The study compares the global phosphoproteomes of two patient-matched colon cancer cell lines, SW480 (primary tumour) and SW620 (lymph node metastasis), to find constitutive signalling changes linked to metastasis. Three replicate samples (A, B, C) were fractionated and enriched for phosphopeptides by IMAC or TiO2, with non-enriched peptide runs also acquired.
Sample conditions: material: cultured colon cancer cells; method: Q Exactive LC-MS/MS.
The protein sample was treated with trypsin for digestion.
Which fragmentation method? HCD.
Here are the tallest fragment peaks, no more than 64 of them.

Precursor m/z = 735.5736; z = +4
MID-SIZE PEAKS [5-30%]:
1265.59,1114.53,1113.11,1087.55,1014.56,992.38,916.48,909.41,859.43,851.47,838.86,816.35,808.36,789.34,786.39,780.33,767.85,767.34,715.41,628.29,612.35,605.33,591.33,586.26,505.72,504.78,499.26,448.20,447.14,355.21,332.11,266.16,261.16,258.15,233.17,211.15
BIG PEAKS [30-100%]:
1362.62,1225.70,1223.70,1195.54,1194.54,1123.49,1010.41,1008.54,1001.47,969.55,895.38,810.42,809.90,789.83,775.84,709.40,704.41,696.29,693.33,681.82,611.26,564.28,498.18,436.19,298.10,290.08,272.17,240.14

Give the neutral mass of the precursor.
The value is 2938.265 Da, the product of (m/z − 1.00728) and 4.

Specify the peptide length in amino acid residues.
Number of residues: 24.

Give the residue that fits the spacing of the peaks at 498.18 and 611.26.
The gap is 113.08, which matches leucine or isoleucine (L/I), residue mass 113.08.

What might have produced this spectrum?
HC[Carbamidomethyl]EALKDFC[Carbamidomethyl]TEWPAALDSDEKC[Carbamidomethyl]EK
Certainty: confident, 99%

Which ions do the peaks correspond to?
436.19 y3
564.28 y4
693.33 y5
808.36 y6
895.38 y7
448.20 y7^2+
1010.41 y8
505.72 y8^2+
1123.49 y9
1194.54 y10
1265.59 y11
1362.62 y12
681.82 y12^2+
298.10 b2
498.18 b4
611.26 b5
1001.47 b8
696.29 b11^2+
789.34 b12^2+
258.15 y2-H2O
992.38 y8-H2O
780.33 b12-H2O^2+
240.14 int(PAA)
290.08 int(C[Carbamidomethyl]E)
332.11 int(SDE)
447.14 int(DSDE)
1195.54 y10 isotope

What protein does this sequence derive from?
Small ribosomal subunit protein mS35 (MRPS35, P82673), residues 122 to 145.

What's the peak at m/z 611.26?
Ion b5 is the peak at m/z 611.26: the first 5 residues (HCEAL), charge 1+.

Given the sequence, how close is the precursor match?
With a calculated m/z of 735.5716, the error comes to +2.8 ppm.

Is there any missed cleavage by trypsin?
2, located after K6 and K21.